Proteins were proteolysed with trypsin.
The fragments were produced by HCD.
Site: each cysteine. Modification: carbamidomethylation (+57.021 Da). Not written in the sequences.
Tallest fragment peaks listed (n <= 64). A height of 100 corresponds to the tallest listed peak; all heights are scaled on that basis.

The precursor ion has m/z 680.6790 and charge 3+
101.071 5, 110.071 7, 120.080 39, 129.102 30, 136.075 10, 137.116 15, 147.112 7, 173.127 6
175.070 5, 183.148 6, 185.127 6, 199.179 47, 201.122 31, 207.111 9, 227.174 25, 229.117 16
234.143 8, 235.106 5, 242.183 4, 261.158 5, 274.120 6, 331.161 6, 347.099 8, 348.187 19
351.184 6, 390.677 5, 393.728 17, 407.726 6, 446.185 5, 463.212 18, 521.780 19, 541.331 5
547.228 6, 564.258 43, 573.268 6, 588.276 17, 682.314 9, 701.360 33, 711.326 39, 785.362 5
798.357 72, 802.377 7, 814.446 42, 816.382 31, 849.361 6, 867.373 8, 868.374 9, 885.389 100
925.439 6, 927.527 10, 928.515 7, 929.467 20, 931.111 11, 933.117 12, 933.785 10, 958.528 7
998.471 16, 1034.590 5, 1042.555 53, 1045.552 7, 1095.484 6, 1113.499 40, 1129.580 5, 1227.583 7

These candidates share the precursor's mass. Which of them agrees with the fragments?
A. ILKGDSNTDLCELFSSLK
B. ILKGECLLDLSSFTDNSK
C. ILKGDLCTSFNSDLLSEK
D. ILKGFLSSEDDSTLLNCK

ILKGECLLDLSSFTDNSK, candidate B. In terms of matched b and y ions, the counts are 2 for A, 19 for B, 2 for C and 2 for D.

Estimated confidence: 99%
Explained peaks:
120.08	immonium F
129.10	y1-H2O+
147.11	y1+
173.13	int(LS-CO)
175.07	int(SS)
199.18	a2+
201.12	int(LS)
207.11	int(SF-CO)
227.17	b2+
229.12	int(LD)
234.14	y2+
235.11	int(SF)
242.18	int(LK)
274.12	y5-NH3++
331.16	y3-NH3+
347.10	int(GEC)
348.19	y3+
351.18	b6++
390.68	y7-H2O++
407.73	b7++
446.19	y4-NH3+
463.21	y4+
521.78	b9++
541.33	b5+
547.23	y5-NH3+
564.26	y5+
701.36	b6+
711.33	y6+
798.36	y7+
814.45	b7+
867.37	y8-H2O+
868.37	y8-H2O+ 13C
885.39	y8+
927.53	b8+
998.47	y9+
1042.56	b9+
1095.48	y10-H2O+
1113.50	y10+